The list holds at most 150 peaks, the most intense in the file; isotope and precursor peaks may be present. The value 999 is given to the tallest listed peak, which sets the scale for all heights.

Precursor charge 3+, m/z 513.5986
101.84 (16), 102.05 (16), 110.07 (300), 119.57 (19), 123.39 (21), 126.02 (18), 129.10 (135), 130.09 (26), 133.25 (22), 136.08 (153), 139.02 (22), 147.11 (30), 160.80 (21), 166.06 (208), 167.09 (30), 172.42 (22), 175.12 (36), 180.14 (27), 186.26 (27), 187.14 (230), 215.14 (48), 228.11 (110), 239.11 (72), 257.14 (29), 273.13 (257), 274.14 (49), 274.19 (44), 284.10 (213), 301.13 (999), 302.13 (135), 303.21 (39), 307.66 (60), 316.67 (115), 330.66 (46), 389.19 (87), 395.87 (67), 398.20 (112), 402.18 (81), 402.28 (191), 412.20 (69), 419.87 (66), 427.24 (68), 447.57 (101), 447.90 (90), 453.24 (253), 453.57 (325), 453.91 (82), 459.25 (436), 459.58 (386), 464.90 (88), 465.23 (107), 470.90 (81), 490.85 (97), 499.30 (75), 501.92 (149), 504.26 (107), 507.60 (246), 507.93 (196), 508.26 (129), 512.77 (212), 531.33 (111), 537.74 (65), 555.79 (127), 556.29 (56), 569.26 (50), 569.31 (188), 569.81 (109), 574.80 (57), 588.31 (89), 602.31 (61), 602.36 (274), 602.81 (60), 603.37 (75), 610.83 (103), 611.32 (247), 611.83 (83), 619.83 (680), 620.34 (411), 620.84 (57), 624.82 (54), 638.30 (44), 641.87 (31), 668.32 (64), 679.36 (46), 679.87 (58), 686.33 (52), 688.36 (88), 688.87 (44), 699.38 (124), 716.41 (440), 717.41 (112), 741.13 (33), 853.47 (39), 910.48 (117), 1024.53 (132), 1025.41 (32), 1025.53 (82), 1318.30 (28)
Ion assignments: imm. E (102.05) | imm. H (110.07) | y1-H2O (129.10) | y1-NH3 (130.09) | imm. Y (136.08) | y1 (147.11) | internal TI-CO (187.14) | internal TI (215.14) | internal HT (239.11) | a2 (273.13) | a2+i (274.14) | b2 (301.13) | b2+i (302.13) | y2 (303.21) | b3 (402.18) | y3 (402.28) | b7²⁺ (412.20) | y7²⁺ (427.24) | y12³⁺ (459.25) | y12³⁺+i (459.58) | y9-NH3²⁺ (504.26) | precursor-H2O³⁺ (507.60) | precursor-H2O³⁺+i (507.93) | precursor-H2O³⁺+2i (508.26) | y4 (531.33) | b10²⁺ (569.26) | y10²⁺ (569.31) | y10²⁺+i (569.81) | y5 (602.36) | y5+i (603.37) | y11-H2O²⁺ (610.83) | y11-NH3²⁺ (611.32) | y11-NH3²⁺+i (611.83) | y11²⁺ (619.83) | y11²⁺+i (620.34) | y11²⁺+2i (620.84) | b6-H2O (668.32) | y12-H2O²⁺ (679.36) | y12-H2O²⁺+i (679.87) | b6 (686.33) | y12²⁺ (688.36) | y12²⁺+i (688.87) | y6-NH3 (699.38) | y6 (716.41) | y6+i (717.41) | y7 (853.47) | y8 (910.48) | y9 (1024.53) | y9+i (1025.53)
Likeliest peptide: YHTINGHNAEVRK
Certainty: 99%
Also possible: none found
Modifications: none | Calculated mass: 1537.7750 Da | Precursor error: -0.7 ppm | Intensity explained: 68% | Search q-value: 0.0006 | Measured neutral mass: 1537.774 Da

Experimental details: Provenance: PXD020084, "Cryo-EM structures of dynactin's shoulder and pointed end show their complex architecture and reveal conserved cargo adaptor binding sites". The origin of the sample is Homo sapiens. Structural study of the dynactin complex combining cryo-EM with crosslinking mass spectrometry to build models of the shoulder and pointed end. Purified dynactin was crosslinked with BS3, digested, and crosslinked peptides were enriched by strong cation exchange and size exclusion chromatography fractionation before LC-MS/MS; crosslinks support subunit assignment. Purified dynactin crosslinked with BS3, acetone precipitated, reduced, alkylated, Lys-C/trypsin digested; crosslinks enriched by SCX or peptide SEC fractionation; nanoLC on 50 cm EASY-Spray column, Orbitrap Fusion Lumos data-dependent acquisition. Conditions of this sample: run type: fraction series; material: purified dynactin complex from brain; treatment: BS3 crosslinking; dose: 1.5 mM BS3; time: 2 hours crosslinking at 4 °C; extract: strong cation exchange crosslink enrichment; fraction: SCX fractions 24-27. Digestion: trypsin. For these measurements the instrument was Orbitrap Fusion Lumos.